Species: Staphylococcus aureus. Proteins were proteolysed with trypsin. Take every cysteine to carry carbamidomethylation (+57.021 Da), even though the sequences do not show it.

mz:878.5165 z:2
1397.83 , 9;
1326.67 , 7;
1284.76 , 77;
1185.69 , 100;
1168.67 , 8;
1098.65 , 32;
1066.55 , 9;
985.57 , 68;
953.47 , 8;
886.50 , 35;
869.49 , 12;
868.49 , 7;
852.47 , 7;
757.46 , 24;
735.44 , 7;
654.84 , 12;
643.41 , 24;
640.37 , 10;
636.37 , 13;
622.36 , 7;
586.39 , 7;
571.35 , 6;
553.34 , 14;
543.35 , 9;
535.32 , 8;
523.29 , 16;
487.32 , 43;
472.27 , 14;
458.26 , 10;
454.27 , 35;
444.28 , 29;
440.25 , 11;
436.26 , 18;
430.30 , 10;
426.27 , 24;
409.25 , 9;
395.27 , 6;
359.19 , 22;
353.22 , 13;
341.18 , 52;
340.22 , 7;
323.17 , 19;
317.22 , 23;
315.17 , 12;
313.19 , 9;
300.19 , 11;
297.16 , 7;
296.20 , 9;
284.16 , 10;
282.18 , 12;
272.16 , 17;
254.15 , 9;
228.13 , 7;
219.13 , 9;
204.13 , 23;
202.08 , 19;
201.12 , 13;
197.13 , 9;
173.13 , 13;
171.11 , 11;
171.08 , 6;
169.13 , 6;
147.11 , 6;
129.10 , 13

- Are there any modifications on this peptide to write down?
  No reportable modification.

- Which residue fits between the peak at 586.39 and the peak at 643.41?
  The match is glycine (G): gap 57.02, residue mass 57.02.

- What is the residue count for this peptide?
  The peptide is 18 residues long.

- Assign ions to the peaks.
  - 129.10: y1-H2O
- 147.11: y1
- 171.11: b2
- 173.13: int. SI-CO
- 201.12: int. SI
- 204.13: y2
- 254.15: b3-H2O
- 272.16: b3
- 300.19: y3-NH3
- 317.22: y3
- 341.18: b4-H2O
- 359.19: b4
- 430.30: y4
- 444.28: a5
- 454.27: b5-H2O
- 472.27: b5
- 487.32: y5
- 543.35: a6
- 553.34: b6-H2O
- 571.35: b6
- 586.39: y6
- 640.37: b7-H2O
- 643.41: y7
- 757.46: y8
- 868.49: y9-H2O
- 886.50: y9
- 985.57: y10
- 1098.65: y11
- 1168.67: y12-NH3
- 1185.69: y12
- 1284.76: y13
- 1397.83: y14

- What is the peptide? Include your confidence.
  LGTSIVSIVENGVGLLGK [99%]